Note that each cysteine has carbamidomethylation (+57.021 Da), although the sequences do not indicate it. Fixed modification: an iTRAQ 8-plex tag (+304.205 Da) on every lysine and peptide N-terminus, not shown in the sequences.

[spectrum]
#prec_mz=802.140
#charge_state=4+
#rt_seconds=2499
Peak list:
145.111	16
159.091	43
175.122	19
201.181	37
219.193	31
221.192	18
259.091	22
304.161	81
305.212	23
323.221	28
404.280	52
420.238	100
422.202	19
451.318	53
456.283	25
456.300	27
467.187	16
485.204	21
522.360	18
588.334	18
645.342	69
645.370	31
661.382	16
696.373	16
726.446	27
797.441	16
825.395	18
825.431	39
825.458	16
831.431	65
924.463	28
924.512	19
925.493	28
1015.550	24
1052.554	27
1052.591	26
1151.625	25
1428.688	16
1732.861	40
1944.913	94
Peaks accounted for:
175.122 y1 +R
304.161 y2 +E
1732.861 y16
1944.913 y18 +PD
420.238 b1 +D
588.334 b3 +PA
645.342 b4 +G
831.431 b5 +W
1015.550 b7 +LA
159.091 immonium W
305.212 cleaved tag
Likeliest peptide: DPAGWLAMDPDSGQVTATGVLDREDER
Match confidence: probable
Modifications: only the fixed ones | Calculated mass: 3204.5300 Da | Share of listed intensity explained: 44% | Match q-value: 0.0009 | Neutral mass: 3204.531 Da | Order not shown by the fragments: P2-A3, L6-A7, M8-D9, P10-D11, S12-D25

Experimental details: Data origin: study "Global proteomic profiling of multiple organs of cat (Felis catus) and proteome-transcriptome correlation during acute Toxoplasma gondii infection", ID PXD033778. The material is from Felis catus. Conditions of this sample: time: 7 days post-infection. The peptides result from digestion with trypsin. Instrument used: TripleTOF 5600.